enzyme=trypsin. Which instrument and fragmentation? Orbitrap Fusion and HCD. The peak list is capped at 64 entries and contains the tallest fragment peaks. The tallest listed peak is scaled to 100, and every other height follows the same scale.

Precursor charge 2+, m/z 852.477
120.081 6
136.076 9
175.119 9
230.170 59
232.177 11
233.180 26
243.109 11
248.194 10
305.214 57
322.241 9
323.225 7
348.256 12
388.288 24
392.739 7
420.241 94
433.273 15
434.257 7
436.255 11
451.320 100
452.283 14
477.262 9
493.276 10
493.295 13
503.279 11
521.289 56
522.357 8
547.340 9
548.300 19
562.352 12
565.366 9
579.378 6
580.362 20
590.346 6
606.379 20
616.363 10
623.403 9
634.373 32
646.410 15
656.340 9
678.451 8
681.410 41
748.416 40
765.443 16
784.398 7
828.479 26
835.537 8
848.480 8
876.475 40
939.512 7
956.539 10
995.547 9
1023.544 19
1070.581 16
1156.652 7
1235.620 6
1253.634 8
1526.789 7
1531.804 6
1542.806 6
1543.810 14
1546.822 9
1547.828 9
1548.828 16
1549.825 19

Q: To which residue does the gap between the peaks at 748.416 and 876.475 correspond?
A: Delta = 128.059; match: glutamine (Q) (residue mass 128.059).

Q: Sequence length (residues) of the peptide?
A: It has 9 residues.

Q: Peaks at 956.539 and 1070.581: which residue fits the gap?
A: The step is 114.042; asparagine (N) has residue mass 114.043 and matches it.

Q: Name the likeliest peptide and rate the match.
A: (+304.21)-DTINQFTEK(+304.21)
Estimated confidence: firm

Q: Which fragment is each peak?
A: y1 451.320, b1 420.241, intact tag 305.214, b2 521.289, y3 681.410, b5 876.475, b4 748.416, b3 634.373, y4 828.479, a3 606.379, y2 580.362, b6 1023.544, y6 1070.581, a2 493.295, y2-H2O 562.352, b2-H2O 503.279, int(NQ) 243.109, y5 956.539, b3-H2O 616.363, a6 995.547, a5 848.480, b8 1253.634, y5-NH3 939.512, b8-H2O 1235.620, immonium F 120.081

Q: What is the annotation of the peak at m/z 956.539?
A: The signal at m/z 956.539 corresponds to y5, namely the last 5 residues (QFTEK), charge 1+.

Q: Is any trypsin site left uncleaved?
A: Missed sites: 0.